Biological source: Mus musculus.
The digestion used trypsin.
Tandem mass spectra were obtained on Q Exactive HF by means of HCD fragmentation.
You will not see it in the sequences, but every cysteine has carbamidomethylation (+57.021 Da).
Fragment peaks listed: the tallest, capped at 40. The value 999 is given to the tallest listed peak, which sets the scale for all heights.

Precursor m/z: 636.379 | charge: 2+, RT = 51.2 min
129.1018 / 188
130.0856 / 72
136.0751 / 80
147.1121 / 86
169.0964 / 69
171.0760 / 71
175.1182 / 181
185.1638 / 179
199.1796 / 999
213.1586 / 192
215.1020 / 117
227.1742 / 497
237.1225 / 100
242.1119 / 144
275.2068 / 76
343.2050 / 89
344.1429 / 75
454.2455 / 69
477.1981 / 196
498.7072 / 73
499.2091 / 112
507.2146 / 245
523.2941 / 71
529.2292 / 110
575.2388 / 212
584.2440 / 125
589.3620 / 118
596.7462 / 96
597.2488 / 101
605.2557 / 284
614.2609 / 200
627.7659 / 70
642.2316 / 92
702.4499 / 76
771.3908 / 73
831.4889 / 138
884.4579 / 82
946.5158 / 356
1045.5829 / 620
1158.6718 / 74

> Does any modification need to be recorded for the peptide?
No reportable modification.

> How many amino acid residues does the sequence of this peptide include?
A total of 11 residues.

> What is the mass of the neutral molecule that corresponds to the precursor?
The m/z less the proton mass (1.00728), all multiplied by 2, is 1270.743 Da.

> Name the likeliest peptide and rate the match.
IIVDELSNLKK
Confidence: near certain, 99%

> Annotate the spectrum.
| m/z | ion |
|---|---|
| 199.1796 | a2 |
| 1045.5829 | y9 |
| 227.1742 | b2 |
| 946.5158 | y8 |
| 213.1586 | int IV |
| 129.1018 | y1-H2O |
| 185.1638 | int IV-CO |
| 831.4889 | y7 |
| 589.3620 | y5 |
| 215.1020 | int VD |
| 147.1121 | y1 |
| 884.4579 | b8 |
| 702.4499 | y6 |
| 275.2068 | y2 |
| 344.1429 | int VDE |
| 1158.6718 | y10 |
| 130.0856 | y1-NH3 |
| 523.2941 | y9^2+ |

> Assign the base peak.
That's a2 at m/z 199.1796, in other words the first 2 residues (II), charge 1+, minus CO.